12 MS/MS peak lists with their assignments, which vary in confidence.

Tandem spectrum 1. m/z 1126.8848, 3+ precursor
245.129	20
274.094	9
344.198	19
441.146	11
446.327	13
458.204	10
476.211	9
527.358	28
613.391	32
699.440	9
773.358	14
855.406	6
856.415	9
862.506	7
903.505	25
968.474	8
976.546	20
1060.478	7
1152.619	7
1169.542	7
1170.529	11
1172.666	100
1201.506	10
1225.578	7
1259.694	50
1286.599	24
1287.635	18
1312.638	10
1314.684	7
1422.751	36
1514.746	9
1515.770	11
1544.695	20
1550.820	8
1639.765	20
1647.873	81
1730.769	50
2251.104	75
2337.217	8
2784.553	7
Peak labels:
245.129: b2+
344.198: b3+
476.211: int. PQYS
527.358: y5+
699.440: y7+
862.506: y8+
976.546: y9+
1172.666: y11+
1259.694: y12+
1422.751: y13+
1544.695: b13+
1550.820: y14+
1647.873: y15+
1730.769: b14+
Proposed sequence: FPVPDDKVDWETDWPQYSPVNYTAPAVLK picked at isotope +1 (prob. 90%)
Backbone bonds with an ion: 12 of 28
Organism: Danio rerio
Stretches of unproven order: F1-P2, P4-D13, P19-V20, T23-A24, P25-K29

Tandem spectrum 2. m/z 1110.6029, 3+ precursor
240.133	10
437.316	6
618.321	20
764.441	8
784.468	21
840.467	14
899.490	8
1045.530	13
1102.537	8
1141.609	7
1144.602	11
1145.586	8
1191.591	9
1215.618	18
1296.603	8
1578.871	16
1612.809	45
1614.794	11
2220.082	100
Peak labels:
240.133: int. PAA
618.321: y5+
840.467: b8+
1045.530: y9+
1144.602: y10+
1215.618: y11+
1612.809: y15+
Proposed sequence: ALLAWLDGLPLSPAAVQPTAQAVQDALTQNQK picked at isotope +1 (prob. 60%); anything else (prob. 40%)

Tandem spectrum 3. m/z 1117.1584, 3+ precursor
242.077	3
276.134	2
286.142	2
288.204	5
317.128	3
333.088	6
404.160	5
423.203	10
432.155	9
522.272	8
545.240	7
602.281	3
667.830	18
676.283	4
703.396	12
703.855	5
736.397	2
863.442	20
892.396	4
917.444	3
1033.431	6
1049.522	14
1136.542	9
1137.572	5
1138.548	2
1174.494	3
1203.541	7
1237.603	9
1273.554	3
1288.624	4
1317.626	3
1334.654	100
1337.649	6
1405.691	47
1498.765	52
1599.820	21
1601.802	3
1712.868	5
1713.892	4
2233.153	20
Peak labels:
286.142: int. DGI
288.204: y2+
317.128: int. C(cam)GV
333.088: b3+
404.160: a4+
432.155: b4+
545.240: b5+
667.830: y12++
676.283: b6+
863.442: y8+
1033.431: b9+
1049.522: y9+
1237.603: y11+
1317.626: y12-NH3+
1334.654: y12+
1405.691: y13+
Proposed sequence: DC(cam)GVLMGNWSNC(cam)YTDGIAPTSWC(cam)GSSAILR picked at isotope +1 (prob. 85%); anything else (prob. 15%)
Backbone bonds with an ion: 11 of 29
Organism: Danio rerio
Stretches of unproven order: D1-G3, G7-W9, S10-I17, T20-S21, C23-I28, L29-R30

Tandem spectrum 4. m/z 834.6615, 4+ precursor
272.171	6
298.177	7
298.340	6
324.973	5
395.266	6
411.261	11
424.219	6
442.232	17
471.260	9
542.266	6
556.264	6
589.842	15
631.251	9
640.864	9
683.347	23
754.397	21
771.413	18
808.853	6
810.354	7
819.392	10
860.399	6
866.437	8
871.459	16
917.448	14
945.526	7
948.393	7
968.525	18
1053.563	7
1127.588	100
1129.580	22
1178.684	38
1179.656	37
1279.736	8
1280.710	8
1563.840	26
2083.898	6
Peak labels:
442.232: b5-H2O+
589.842: y10++
754.397: y6+
771.413: y13++
871.459: y15++
968.525: y8+
1178.684: y10+
1279.736: y11+
Proposed sequence: GSLTTPPC(cam)FESVMWTVFDTPITLSHNQIR picked at isotope +1 (prob. 60%); anything else (prob. 40%)

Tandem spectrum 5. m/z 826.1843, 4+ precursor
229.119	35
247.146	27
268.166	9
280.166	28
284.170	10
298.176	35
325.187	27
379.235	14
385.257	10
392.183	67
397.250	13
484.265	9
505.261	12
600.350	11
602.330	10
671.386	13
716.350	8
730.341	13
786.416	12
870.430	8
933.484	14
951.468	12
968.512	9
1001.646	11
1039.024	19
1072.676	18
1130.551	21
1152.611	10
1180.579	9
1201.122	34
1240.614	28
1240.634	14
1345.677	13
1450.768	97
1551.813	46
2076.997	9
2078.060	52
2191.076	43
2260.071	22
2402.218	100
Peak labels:
229.119: b2+
280.166: int. PVT-H2O
284.170: y2+
298.176: int. PVT
325.187: int. PIN
392.183: b3+
397.250: y3+
505.261: b4+
602.330: b5+
1039.024: y17++
1201.122: y20++
1345.677: y10+
2191.076: y18+
Proposed sequence: DIYLPVTVPINPDGTFTIDK(cam)DFLSWIHK (prob. 20%); DIYLPVTVPINPDGTFTIDKD(cam)FLSWIHK (prob. 10%); DIYLPVTVPINPDGTFTID(cam)KDFLSWIHK (prob. 10%); anything else (prob. 60%)
Too few site-determining ions to place the modification firmly.

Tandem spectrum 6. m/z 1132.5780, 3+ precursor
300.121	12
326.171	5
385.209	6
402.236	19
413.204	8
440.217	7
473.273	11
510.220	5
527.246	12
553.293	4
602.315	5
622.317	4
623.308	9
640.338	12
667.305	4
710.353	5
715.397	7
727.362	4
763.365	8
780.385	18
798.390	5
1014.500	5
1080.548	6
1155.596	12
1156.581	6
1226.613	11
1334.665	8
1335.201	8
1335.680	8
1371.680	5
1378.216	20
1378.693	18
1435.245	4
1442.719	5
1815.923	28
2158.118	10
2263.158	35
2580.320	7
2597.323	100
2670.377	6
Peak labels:
300.121: b3+
326.171: int. PDL
385.209: y4-NH3+
402.236: y4+
413.204: b4+
440.217: int. PDLN
473.273: y5+
510.220: b5-NH3+
527.246: b5+
602.315: y6+
622.317: b6-H2O+
623.308: b6-NH3+
640.338: b6+
715.397: y7+
727.362: b7+
780.385: b8-H2O+
798.390: b8+
1014.500: y20-NH3++
1155.596: y11+
1226.613: y12+
1334.665: y26++
1378.216: y27++
1815.923: y18+
2158.118: y21+
2580.320: y25-NH3+
2597.323: y25+
Proposed sequence: SPDLNLSAPNLDIQTPGAHVQAPDIDIEAPSAK picked at isotope +1 (prob. 90%)
Backbone bonds with an ion: 14 of 32
Organism: Danio rerio
Stretches of unproven order: S1-D3, P9-D12, I13-T15, P16-Q21, P23-D26, P30-K33

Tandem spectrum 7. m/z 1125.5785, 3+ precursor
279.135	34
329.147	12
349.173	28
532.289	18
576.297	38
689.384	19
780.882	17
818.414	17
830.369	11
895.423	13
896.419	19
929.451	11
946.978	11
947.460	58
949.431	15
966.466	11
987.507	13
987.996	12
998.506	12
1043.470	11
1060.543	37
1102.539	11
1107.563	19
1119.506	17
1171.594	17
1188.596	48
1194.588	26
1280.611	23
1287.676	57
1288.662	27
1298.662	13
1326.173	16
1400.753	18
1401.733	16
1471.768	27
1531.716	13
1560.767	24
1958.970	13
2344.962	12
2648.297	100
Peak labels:
329.147: int. VND
349.173: y3+
576.297: y5+
689.384: y6+
780.882: b13++
818.414: y7+
895.423: b15++
929.451: y8-H2O+
947.460: y8+
998.506: b8+
1060.543: y9+
1171.594: y10-NH3+
1188.596: y10+
1280.611: b11-H2O+
1287.676: y11+
1298.662: b11+
1400.753: y12+
1560.767: b13+
Proposed sequence: IIIHENYDAQTYVNDIALVQLEELNLSDK picked at isotope +1 (prob. 90%)
Backbone bonds with an ion: 13 of 28
Organism: Danio rerio
Stretches of unproven order: I1-D8, A9-T11, Y12-V13, N14-D15, I16-A17, N25-L26, S27-K29

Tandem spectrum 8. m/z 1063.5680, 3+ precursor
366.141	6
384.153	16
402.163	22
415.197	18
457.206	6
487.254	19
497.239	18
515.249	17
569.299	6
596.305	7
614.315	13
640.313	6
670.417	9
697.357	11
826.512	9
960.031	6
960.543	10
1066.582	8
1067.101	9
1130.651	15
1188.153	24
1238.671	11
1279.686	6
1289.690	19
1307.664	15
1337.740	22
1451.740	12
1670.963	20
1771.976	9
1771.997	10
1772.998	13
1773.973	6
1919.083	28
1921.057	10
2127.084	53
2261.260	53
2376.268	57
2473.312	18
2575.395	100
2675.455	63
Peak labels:
384.153: b5-H2O+
402.163: b5+
487.254: a6+
497.239: b6-H2O+
515.249: b6+
596.305: b7-H2O+
614.315: b7+
670.417: y6+
697.357: b8-H2O+
826.512: y7+
960.031: y17++
1066.582: y19++
1188.153: y22++
1279.686: y24-NH3++
1337.740: y25++
1670.963: y15+
1771.997: y16+
1772.998: y16+ isotope
1919.083: y17+
2575.395: y24+
Proposed sequence: AGGTDIVTVDGANVFTGGLNNYLLRPIIAEK (prob. 90%)
Backbone bonds with an ion: 10 of 30
Organism: Danio rerio
Stretches of unproven order: A1-D5, T8-V9, D10-A12, N13-V14, G17-L24, P26-K31

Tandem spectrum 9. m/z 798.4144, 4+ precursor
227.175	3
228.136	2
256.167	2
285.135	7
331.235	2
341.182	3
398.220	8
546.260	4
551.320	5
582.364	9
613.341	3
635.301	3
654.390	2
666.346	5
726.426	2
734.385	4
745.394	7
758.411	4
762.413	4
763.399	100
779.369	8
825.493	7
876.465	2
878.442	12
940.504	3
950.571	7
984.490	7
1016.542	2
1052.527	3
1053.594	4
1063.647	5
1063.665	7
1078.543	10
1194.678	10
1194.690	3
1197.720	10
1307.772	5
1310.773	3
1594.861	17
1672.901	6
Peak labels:
227.175: int. LL
331.235: y3+
341.182: int. PSGV
546.260: int. PN(deam)GYL
551.320: y5+
582.364: b6+
613.341: int. PASLLM
654.390: b13++
666.346: y6+
763.399: y7+
950.571: b10+
1063.647: b11+
1078.543: y10+
1194.690: b12+
1307.772: b13+
Proposed sequence: KLPSGVPASLLMLYADNNDIDSIPN(deam)GYLAK (prob. 90%)
Backbone bonds with an ion: 10 of 29
Organism: Danio rerio
Stretches of unproven order: K1-V6, P7-L10, Y14-I20, D21-I23, G26-Y27, L28-K30

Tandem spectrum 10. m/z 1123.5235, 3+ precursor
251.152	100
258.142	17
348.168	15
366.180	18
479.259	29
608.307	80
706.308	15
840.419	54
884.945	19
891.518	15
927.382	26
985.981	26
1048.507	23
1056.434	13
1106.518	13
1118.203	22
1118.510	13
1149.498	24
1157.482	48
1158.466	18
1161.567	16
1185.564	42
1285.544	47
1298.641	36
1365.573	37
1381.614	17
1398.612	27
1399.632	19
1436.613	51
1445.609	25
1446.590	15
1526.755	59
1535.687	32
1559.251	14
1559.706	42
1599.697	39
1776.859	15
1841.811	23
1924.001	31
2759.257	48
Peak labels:
251.152: b2+
258.142: y2-NH3+
348.168: b3-H2O+
366.180: b3+
479.259: b4+
608.307: b5+
840.419: b15-H2O++
884.945: b16++
927.382: y7+
1048.507: b9+
1056.434: y8+
1157.482: y9+
1185.564: b10+
1285.544: y10+
1298.641: b11+
1381.614: y11-NH3+
1398.612: y11+
1436.613: y25-NH3++
1526.755: b13+
1599.697: y13+
1841.811: y16+
Proposed sequence: HIDIEPQNTHILDGNASNLQTEC(cam)ESFEQK picked at isotope +1 (prob. 95%)
Backbone bonds with an ion: 14 of 28
Organism: Danio rerio
Stretches of unproven order: H1-I2, P6-T9, L12-D13, G14-A16, S17-N18, C23-K29

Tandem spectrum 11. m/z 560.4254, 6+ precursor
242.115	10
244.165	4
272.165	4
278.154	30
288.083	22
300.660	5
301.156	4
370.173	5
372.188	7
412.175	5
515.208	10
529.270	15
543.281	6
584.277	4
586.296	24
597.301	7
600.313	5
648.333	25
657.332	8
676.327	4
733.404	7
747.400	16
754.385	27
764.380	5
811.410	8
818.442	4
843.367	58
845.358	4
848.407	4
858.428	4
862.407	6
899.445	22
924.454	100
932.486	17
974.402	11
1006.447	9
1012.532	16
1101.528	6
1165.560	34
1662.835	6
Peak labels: no ion series assigned
Proposed sequence: none found

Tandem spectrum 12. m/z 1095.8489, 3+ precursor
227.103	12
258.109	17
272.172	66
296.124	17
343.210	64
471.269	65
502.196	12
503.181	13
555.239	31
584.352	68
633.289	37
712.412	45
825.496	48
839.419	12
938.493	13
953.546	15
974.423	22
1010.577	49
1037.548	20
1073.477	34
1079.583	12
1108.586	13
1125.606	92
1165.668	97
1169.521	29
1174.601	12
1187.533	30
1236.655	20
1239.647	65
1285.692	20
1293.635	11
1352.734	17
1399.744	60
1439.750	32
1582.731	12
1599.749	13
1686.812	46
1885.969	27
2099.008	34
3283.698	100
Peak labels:
227.103: int. PE
258.109: b2+
272.172: y2+
343.210: y3+
471.269: y4+
502.196: b4-H2O+
503.181: b4-NH3+
555.239: int. PEDVN
584.352: y5+
633.289: b5+
712.412: y6+
825.496: y7+
953.546: y8+
974.423: b8+
1010.577: y9+
1073.477: b9+
1108.586: y10-NH3+
1125.606: y10+
1169.521: b10-H2O+
1187.533: b10+
1239.647: y11+
1352.734: y12+
1439.750: y13+
1686.812: y15+
2099.008: y19+
Proposed sequence: QEFDLPEDVNPESVSC(cam)SLNN(deam)GQLQIQAPR (prob. 99%)
Backbone bonds with an ion: 18 of 28
Organism: Danio rerio
Stretches of unproven order: Q1-E2, F3-L5, P6-D8, P11-V14, S15-C16, P28-R29

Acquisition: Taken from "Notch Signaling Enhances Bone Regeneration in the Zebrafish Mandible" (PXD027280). Source species: Danio rerio. Digestion protease: trypsin. MS instrument: Q Exactive HF. Note that fragments of known charge are reported as if singly charged.